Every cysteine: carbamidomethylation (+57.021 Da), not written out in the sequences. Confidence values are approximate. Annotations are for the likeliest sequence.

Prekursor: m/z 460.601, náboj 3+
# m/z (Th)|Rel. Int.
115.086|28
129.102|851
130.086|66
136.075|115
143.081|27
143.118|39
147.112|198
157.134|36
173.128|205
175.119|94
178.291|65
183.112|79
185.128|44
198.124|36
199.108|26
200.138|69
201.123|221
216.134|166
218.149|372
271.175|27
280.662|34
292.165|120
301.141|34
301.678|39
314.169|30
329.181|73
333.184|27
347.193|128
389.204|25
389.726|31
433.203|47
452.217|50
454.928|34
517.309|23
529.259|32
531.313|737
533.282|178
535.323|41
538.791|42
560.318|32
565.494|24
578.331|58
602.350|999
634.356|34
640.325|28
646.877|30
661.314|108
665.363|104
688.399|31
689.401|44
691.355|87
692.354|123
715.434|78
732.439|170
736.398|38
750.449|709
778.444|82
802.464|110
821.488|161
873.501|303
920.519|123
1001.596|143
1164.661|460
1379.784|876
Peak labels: 147.11 is y1 | 218.15 is y2 | 347.19 is y3 | 531.31 is y5 | 602.35 is y6 | 301.68 is y6 2+ | 715.43 is y7 | 802.46 is y8 | 873.50 is y9 | 1001.60 is y10 | 1164.66 is y11 | 646.88 is y12 2+ | 216.13 is b2 | 578.33 is b5 | 665.36 is b6 | 333.18 is b6 2+ | 778.44 is b7 | 389.73 is b7 2+ | 920.52 is b9 | 517.31 is b10 2+ | 129.10 is y1-H2O | 130.09 is y1-NH3 | 200.14 is y2-H2O | 201.12 is y2-NH3 | 329.18 is y3-H2O | 198.12 is b2-H2O | 199.11 is b2-NH3 | 560.32 is b5-H2O | 280.66 is b5-H2O 2+ | 750.45 is a7 | 454.93 is p-NH3 3+ | 1379.78 is p | 115.09 is int. AA-CO | 143.08 is int. AA | 157.13 is int. IA-CO | 185.13 is int. IA | 292.17 is int. KY | 314.17 is int. ALE | 136.08 is imm Y
Proposed sequence: SKYKASIAALEAK, 99%
Calculated mass: 1378.7820 Da
Protein: Myosin-9 (Myh9, Q8VDD5)
Neutral mass: 1378.781 Da
Stretches of unproven order: none

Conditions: The sample was taken from Mus musculus. The peptides come from proteins digested with trypsin. Recorded on Orbitrap Fusion Lumos. Fragment peaks have been charge-reduced to 1+ wherever their charge could be determined.